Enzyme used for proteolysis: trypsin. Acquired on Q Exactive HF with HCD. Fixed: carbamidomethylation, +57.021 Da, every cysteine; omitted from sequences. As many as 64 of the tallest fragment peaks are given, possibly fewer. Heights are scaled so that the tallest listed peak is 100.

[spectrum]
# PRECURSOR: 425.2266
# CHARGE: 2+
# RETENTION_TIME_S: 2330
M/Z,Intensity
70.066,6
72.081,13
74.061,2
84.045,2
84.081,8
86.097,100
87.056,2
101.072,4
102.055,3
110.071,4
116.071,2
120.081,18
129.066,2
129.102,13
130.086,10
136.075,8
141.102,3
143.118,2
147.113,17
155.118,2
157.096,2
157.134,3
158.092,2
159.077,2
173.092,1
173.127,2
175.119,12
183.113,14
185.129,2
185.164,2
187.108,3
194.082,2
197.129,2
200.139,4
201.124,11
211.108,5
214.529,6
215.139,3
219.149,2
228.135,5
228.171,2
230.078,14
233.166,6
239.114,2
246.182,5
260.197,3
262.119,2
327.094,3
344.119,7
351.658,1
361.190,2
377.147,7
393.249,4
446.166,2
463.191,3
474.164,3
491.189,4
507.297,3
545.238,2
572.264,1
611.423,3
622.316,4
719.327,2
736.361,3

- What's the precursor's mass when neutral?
  Using (m/z − 1.00728) × 2, the mass is 848.439 Da.

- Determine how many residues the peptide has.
  Residue count: 7.

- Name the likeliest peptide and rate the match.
  1. LNDNFVK [almost certain, 99%]

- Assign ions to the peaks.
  {"72.081": "imm V", "84.081": "imm K-NH3", "86.097": "imm L/I", "87.056": "imm N", "120.081": "imm F", "129.102": "y1-H2O", "130.086": "y1-NH3", "147.113": "y1", "200.139": "a2", "211.108": "b2-NH3", "228.135": "b2", "228.171": "y2-H2O", "230.078": "internal-ND", "246.182": "y2", "262.119": "internal-NF", "344.119": "internal-NDN", "361.190": "internal-NFV", "377.147": "internal-DNF", "393.249": "y3", "491.189": "internal-NDNF", "507.297": "y4", "622.316": "y5", "719.327": "y6-NH3", "736.361": "y6"}